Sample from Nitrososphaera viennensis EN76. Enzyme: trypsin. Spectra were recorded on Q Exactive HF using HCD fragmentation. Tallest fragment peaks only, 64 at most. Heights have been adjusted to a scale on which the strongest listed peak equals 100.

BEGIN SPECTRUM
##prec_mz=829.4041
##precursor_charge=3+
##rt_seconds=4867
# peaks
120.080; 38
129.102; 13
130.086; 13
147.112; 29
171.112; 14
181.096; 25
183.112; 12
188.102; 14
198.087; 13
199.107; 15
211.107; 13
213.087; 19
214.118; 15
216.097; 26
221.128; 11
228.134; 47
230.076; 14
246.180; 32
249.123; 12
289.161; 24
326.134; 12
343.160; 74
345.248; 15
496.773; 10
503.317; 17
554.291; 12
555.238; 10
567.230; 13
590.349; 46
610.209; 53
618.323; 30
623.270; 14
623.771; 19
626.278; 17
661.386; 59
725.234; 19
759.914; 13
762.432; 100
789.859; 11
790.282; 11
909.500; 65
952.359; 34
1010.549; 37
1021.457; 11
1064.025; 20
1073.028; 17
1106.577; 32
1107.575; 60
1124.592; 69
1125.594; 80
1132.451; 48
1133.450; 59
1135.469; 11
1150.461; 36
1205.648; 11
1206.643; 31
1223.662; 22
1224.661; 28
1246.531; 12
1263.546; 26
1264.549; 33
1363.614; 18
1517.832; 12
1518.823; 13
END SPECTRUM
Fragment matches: -
Putative IDs: no confident match
Measured neutral mass: 2485.190 Da